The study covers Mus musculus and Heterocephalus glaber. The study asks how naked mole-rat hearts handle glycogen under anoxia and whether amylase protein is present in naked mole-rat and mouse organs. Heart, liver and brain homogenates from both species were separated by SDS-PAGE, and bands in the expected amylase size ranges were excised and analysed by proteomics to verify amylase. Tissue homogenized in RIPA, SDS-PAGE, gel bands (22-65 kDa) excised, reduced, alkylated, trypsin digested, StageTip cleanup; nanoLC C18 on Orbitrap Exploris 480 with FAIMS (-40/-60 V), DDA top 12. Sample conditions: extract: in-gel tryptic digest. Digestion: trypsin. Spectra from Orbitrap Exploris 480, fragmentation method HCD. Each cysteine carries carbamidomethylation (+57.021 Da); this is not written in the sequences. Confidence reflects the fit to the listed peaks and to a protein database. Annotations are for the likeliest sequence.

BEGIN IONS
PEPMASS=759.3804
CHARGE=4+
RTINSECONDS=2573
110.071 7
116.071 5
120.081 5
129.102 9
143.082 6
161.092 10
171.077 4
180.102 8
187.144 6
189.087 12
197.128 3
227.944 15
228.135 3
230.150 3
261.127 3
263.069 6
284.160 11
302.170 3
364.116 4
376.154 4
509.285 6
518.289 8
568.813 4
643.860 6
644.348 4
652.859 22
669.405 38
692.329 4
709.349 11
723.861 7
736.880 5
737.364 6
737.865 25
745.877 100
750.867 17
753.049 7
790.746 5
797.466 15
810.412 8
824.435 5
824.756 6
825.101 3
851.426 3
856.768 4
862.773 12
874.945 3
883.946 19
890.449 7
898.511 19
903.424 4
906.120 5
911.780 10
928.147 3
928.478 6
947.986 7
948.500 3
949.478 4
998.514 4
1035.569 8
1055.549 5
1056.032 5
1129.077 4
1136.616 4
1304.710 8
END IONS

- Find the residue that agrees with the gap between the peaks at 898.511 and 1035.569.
  The gap is 137.058, which matches histidine (H), residue mass 137.059.

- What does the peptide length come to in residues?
  27 residues long.

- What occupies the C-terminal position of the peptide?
  R, arginine.

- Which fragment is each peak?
  669.405 = y6 | 797.466 = y7 +Q | 898.511 = y8 +T | 1035.569 = y9 +H | 518.289 = y9++ | 1136.616 = y10 +T | 568.813 = y10++ | 1304.710 = y12 +PA | 652.859 = y12++ | 810.412 = y15++ +EGE | 883.946 = y16++ +F | 947.986 = y17++ +K | 998.514 = y18++ +T | 1055.549 = y19++ +N | 1129.077 = y20++ +F | 753.049 = y20+++ | 790.746 = y21+++ +L | 824.435 = y22+++ +T | 862.773 = y23+++ +D | 911.780 = y24+++ +M[Oxidation] | 949.478 = y25+++ +L | 189.087 = b2 +ST | 302.170 = b3 +L | 509.285 = y9-H2O++ | 643.860 = y12-H2O++ | 644.348 = y12-NH3++ | 736.880 = y14-H2O++ | 874.945 = y16-H2O++ | 171.077 = b2-H2O | 284.160 = b3-H2O | 161.092 = a2 | 228.135 = int VQ | 230.150 = int TK | 261.127 = int LM[Oxidation] | 263.069 = int M[Oxidation]D | 364.116 = int M[Oxidation]DT | 376.154 = int LM[Oxidation]D | 110.071 = immonium H | 120.081 = immonium F

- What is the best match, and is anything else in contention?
  STLM[Oxidation]DTLFNTKFEGEPATHTQPGVQLR
Match probability: 0.99

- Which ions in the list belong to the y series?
  y6, y7, y8, y9, y10, y12, y15, y16, y17, y18, y19, y20, y21, y22, y23, y24 and y25.

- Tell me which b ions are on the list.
  b2 and b3.

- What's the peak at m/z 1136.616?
  m/z 1136.616 represents y10, namely the last 10 residues (THTQPGVQLR), charge 1+.

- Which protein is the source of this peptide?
  Septin (GW7_07402, G5BU71, Heterocephalus glaber), residues 104 to 130; number of other genes with the same peptide: 1.